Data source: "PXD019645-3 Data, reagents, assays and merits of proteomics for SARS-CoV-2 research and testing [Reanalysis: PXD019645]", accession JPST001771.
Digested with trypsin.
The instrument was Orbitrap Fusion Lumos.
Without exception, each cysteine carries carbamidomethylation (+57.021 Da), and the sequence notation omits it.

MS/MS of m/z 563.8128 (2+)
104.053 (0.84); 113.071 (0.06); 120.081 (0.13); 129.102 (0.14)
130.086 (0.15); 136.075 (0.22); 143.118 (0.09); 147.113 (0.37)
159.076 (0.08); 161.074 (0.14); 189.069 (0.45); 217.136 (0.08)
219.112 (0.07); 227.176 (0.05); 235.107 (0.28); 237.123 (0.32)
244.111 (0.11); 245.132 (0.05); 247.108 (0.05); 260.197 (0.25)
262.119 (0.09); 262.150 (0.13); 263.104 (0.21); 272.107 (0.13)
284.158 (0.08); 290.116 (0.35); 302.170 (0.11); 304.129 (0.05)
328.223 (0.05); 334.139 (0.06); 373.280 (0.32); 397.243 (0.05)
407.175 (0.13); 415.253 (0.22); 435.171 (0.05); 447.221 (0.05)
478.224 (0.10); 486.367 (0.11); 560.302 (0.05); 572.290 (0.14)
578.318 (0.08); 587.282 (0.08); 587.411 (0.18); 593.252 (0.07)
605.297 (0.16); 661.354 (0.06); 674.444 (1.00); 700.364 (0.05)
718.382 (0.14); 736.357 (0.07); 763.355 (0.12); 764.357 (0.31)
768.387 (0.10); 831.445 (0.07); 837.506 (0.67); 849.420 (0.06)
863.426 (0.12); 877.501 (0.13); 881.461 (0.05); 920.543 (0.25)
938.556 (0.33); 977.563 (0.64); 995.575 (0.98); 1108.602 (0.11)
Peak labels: 147.113 y1, 260.197 y2, 373.280 y3, 486.367 y4, 587.411 y5, 674.444 y6, 837.506 y7, 938.556 y8, 995.575 y9, 189.069 b2, 290.116 b3, 129.102 y1-H2O, 130.086 y1-NH3, 920.543 y8-H2O, 977.563 y9-H2O, 272.107 b3-H2O, 435.171 b4-H2O, 849.420 b8-H2O, 161.074 a2, 262.119 a3, 159.076 internal-GT, 227.176 internal-IL, 284.158 internal-STI-H2O, 302.170 internal-STI, 328.223 internal-TIL, 415.253 internal-STIL, 104.053 immonium M, 136.075 immonium Y
Best match: MGTYSTILIK
Confidence: uncertain, 60%
Next best: MGTYSTLLIK, outside chance, 35%